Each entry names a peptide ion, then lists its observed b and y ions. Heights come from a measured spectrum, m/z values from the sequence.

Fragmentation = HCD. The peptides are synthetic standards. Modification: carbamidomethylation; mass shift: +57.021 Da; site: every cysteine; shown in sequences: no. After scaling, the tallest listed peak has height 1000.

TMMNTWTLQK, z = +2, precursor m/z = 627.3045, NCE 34
peak 1021.5135 / 1000 "y8"
peak 233.0954 / 881 "b2"
peak 890.4730 / 679 "y7"
peak 489.3031 / 561 "y4"
peak 776.4301 / 423 "y6"
peak 147.1128 / 415 "y1"
peak 675.3824 / 359 "y5"
peak 388.2554 / 292 "y3"
peak 275.1714 / 248 "y2"
peak 364.1359 / 42 "b3"
peak 1152.5540 / 39 "y9"
peak 478.1789 / 26 "b4"
peak 338.1949 / 22 "y5++"
peak 579.2265 / 21 "b5"

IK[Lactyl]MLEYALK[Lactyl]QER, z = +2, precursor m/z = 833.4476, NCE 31
peak 314.2074 / 1000 "b2"
peak 816.4574 / 578 "y6"
peak 1352.6879 / 548 "y10"
peak 1221.6473 / 524 "y9"
peak 445.2479 / 457 "b3"
peak 175.1190 / 425 "y1"
peak 1108.5634 / 416 "y8"
peak 979.5207 / 257 "y7"
peak 432.2201 / 235 "y3"
peak 632.3362 / 167 "y4"
peak 745.4203 / 152 "y5"
peak 304.1616 / 39 "y2"
peak 558.3320 / 38 "b4"
peak 1552.8040 / 21 "y11"
peak 461.2411 / 17 "b7++"
peak 490.2640 / 13 "y7++"
peak 850.4379 / 3 "b6"

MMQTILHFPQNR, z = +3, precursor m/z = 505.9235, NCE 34
peak 514.2732 / 1000 "y4"
peak 175.1190 / 786 "y1"
peak 798.4006 / 558 "y6"
peak 661.3416 / 509 "y5"
peak 911.4846 / 367 "y7"
peak 1125.6163 / 140 "y9"
peak 563.3118 / 125 "y9++"
peak 399.7039 / 110 "y6++"
peak 456.2459 / 107 "y7++"
peak 1024.5687 / 104 "y8"

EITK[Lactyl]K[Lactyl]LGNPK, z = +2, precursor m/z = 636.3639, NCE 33
peak 728.4301 / 1000 "y6"
peak 244.1656 / 933 "y2"
peak 1029.5939 / 929 "y8"
peak 147.1128 / 898 "y1"
peak 415.2299 / 816 "y4"
peak 528.3140 / 783 "y5"
peak 928.5462 / 426 "y7"
peak 243.1339 / 413 "b2"
peak 358.2085 / 271 "y3"
peak 515.3006 / 189 "y8++"
peak 464.7767 / 176 "y7++"

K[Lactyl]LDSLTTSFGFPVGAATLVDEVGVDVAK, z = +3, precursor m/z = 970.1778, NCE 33
peak 1030.5415 / 1000 "y10"
peak 931.4731 / 840 "y9"
peak 588.3351 / 815 "y6"
peak 432.2453 / 606 "y4"
peak 1244.6732 / 422 "y12"
peak 429.2344 / 396 "b3"
peak 218.1499 / 393 "y2"
peak 687.4036 / 382 "y7"
peak 816.4462 / 373 "y8"
peak 1143.6256 / 343 "y11"
peak 1443.7689 / 320 "y15"
peak 317.2183 / 309 "y3"
peak 314.2074 / 273 "b2"
peak 1315.7103 / 239 "y13"
peak 1269.6361 / 231 "b11"
peak 1122.5677 / 223 "b10"
peak 516.2664 / 197 "b4"
peak 531.3137 / 190 "y5"
peak 1639.8901 / 186 "y17"
peak 147.1128 / 184 "y1"
peak 629.3505 / 151 "b5"
peak 730.3981 / 138 "b6"
peak 918.4778 / 109 "b8"
peak 1386.7474 / 95 "y14"
peak 561.7875 / 89 "b10++"
peak 831.4458 / 86 "b7"
peak 683.8481 / 73 "b12++"
peak 1542.8374 / 60 "y16"
peak 820.4487 / 59 "y17++"
peak 1065.5463 / 52 "b9"
peak 883.4540 / 51 "b17++"
peak 635.3217 / 43 "b11++"
peak 761.8930 / 33 "b14++"
peak 989.5302 / 30 "b19++"
peak 1465.7573 / 29 "b13"
peak 365.7027 / 24 "b6++"
peak 797.4116 / 23 "b15++"
peak 533.2768 / 14 "b9++"
peak 1189.6100 / 13 "b23++"
peak 1039.5438 / 13 "y21++"
peak 733.3823 / 11 "b13++"
peak 459.7426 / 10 "b8++"

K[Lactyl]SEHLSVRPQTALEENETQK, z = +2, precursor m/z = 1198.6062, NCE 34
peak 554.2569 / 1000 "b4"
peak 1777.9080 / 690 "b15"
peak 877.3898 / 667 "y7"
peak 1009.5425 / 608 "b8"
peak 1648.8654 / 590 "b14"
peak 376.2191 / 567 "y3"
peak 824.9363 / 566 "b14++"
peak 667.3409 / 489 "b5"

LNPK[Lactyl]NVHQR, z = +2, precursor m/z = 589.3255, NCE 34
peak 475.7620 / 1000 "y7++"
peak 950.5167 / 754 "y7"
peak 653.3478 / 284 "y5"
peak 228.1343 / 137 "b2"
peak 440.2365 / 117 "y3"
peak 853.4639 / 110 "y6"
peak 303.1775 / 89 "y2"
peak 539.3049 / 73 "y4"
peak 175.1190 / 64 "y1"
peak 532.7834 / 60 "y8++"
peak 427.2356 / 53 "y6++"
peak 1064.5596 / 14 "y8"

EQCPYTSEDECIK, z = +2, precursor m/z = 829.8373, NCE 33
peak 1241.5354 / 1000 "y10"
peak 981.4194 / 562 "y8"
peak 880.3717 / 364 "y7"
peak 258.1085 / 357 "b2"
peak 147.1128 / 266 "y1"
peak 1144.4827 / 253 "y9"
peak 1401.5660 / 194 "y11"
peak 621.2714 / 186 "y10++"
peak 420.2275 / 175 "y3"
peak 549.2701 / 175 "y4"
peak 793.3397 / 152 "y6"
peak 418.1391 / 143 "b3"
peak 664.2971 / 117 "y5"
peak 701.2867 / 116 "y11++"
peak 260.1969 / 60 "y2"

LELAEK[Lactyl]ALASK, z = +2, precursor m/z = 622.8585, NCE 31
peak 243.1339 / 1000 "b2"
peak 1002.5830 / 426 "y9"
peak 889.4989 / 418 "y8"
peak 818.4618 / 336 "y7"
peak 305.1819 / 196 "y3"
peak 234.1448 / 182 "y2"
peak 489.3031 / 170 "y5"
peak 356.2180 / 143 "b3"
peak 418.2660 / 124 "y4"
peak 147.1128 / 114 "y1"
peak 689.4192 / 108 "y6"
peak 1131.6256 / 83 "y10"
peak 427.2551 / 59 "b4"
peak 501.7951 / 44 "y9++"
peak 409.7345 / 30 "y7++"
peak 445.2531 / 29 "y8++"
peak 827.4509 / 20 "b7"
peak 345.2133 / 16 "y6++"
peak 756.4138 / 10 "b6"
peak 1011.5721 / 6 "b9"
peak 378.7105 / 5 "b6++"
peak 940.5350 / 5 "b8"
peak 414.2291 / 4 "b7++"
peak 506.2897 / 1 "b9++"

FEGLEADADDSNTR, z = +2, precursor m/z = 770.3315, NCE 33
peak 1093.4392 / 1000 "y10"
peak 964.3967 / 982 "y9"
peak 334.1397 / 903 "b3"
peak 1263.5448 / 727 "y12"
peak 778.3326 / 611 "y7"
peak 893.3596 / 611 "y8"
peak 277.1183 / 515 "b2"
peak 477.2416 / 449 "y4"
peak 592.2686 / 342 "y5"
peak 175.1190 / 312 "y1"
peak 707.2955 / 183 "y6"
peak 1206.5233 / 115 "y11"
peak 447.2238 / 87 "b4"